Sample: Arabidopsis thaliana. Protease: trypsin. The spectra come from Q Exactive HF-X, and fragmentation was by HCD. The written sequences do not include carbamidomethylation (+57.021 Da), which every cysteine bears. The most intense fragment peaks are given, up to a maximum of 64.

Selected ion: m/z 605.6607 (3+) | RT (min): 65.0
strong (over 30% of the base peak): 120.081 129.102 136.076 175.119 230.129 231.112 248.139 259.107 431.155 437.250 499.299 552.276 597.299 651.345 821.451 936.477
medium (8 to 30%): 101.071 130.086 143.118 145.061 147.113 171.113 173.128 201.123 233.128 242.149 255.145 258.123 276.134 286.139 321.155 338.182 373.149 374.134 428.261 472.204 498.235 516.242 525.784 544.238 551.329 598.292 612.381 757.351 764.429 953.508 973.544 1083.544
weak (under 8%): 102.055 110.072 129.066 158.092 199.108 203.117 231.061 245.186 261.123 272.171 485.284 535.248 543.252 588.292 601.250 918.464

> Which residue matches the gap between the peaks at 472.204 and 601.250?
Measured gap 129.046 versus residue mass 129.043: a match to glutamate (E).

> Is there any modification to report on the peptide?
Negative.

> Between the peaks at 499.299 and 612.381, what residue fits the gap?
The gap comes to 113.082. The residue that fits is leucine or isoleucine (L/I), residue mass 113.084.

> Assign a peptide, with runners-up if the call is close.
DDIQELKPTYLAGVPR (0.99)

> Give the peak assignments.
175.119 [y1 +R] | 272.171 [y2 +P] | 428.261 [y4 +GV] | 499.299 [y5 +A] | 612.381 [y6 +L] | 973.544 [y9 +PTY] | 551.329 [y10^2 +K] | 231.061 [b2 +DD] | 472.204 [b4 +IQ] | 601.250 [b5 +E] | 158.092 [y1-NH3] | 255.145 [y2-NH3] | 101.071 [imm(Q)] | 102.055 [imm(E)] | 136.076 [imm(Y)]

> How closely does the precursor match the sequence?
m/z (calc) = 605.6597; error = +1.6 ppm.

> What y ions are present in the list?
y1, y2, y4, y5, y6, y9 and y10.

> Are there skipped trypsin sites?
Count: 0.